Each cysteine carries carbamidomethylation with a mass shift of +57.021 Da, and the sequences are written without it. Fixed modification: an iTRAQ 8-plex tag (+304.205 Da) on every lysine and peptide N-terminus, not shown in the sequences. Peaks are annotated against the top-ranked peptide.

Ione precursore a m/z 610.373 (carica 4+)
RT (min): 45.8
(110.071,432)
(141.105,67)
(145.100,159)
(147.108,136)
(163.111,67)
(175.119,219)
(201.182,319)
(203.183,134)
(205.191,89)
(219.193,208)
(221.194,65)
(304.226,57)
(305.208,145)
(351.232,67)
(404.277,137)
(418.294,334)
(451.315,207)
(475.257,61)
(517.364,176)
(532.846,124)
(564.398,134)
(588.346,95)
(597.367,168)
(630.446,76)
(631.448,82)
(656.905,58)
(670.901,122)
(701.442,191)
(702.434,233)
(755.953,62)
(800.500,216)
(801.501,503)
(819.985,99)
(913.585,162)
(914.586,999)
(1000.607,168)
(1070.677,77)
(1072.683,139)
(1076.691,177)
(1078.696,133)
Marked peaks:
ion	m/z
y1 +K	451.315
y2 +L	564.398
y3^2+ +H	351.232
b1 +V	404.277
b2 +L	517.364
b4^2+ +KD	532.846
b5^2+ +E	597.367
b6^2+ +F	670.901
b8^2+ +LG	755.953
b9^2+ +Q	819.985
immonium H	110.071
cleaved tag	305.208
Putative IDs:
#1 VLKDEFLGQVHLK [confident, 99%]
Formula: C92[13C]21H188N27[15N]3O28 | Calculated mass: 2437.4825 Da | Share of listed intensity explained: 26% | Cleavages seen: 10 of 12 | Observed mass: 2437.463 Da | Stretches of unproven order: K3-D4, L7-G8

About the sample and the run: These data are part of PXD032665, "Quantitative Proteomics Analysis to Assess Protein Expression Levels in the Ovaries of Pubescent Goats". The sample under study is from Capra hircus. Proteolysis: trypsin. Spectra were acquired on Q Exactive HF.